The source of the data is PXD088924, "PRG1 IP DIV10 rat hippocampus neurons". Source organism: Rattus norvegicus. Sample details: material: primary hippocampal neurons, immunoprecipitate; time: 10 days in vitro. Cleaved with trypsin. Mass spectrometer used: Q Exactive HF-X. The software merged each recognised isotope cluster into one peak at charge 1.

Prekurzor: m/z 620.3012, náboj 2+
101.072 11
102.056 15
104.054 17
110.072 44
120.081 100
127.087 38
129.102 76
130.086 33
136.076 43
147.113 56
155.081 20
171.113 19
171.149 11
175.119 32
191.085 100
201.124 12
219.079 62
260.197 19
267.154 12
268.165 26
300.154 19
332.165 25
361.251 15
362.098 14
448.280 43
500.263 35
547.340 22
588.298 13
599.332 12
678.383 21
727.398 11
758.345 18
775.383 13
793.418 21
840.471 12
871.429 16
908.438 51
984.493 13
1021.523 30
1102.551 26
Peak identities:
- y1, 147.11
- y2, 260.20
- y3, 361.25
- y4, 448.28
- y5, 547.34
- y6, 678.38
- y7, 793.42
- y8, 908.44
- y9, 1021.52
- b2, 219.08
- b3, 332.17
- y1-18, 129.10
- y1-17, 130.09
- b2-64, 155.08
- b3-64, 268.17
- a2, 191.09
- int ALD, 300.15
- imm. M, 104.05
Top candidate: M(ox)ALDDMVSTLK
Confidence: 0.99
Molecular formula: C51H90N12O19S2
Precursor error: -0.7 ppm
Matched intensity: 56%
Cleavages seen: 9 of 10
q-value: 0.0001
From protein: T-complex protein 1 subunit gamma (Cct3, Q6P502)
Protein positions: 128-138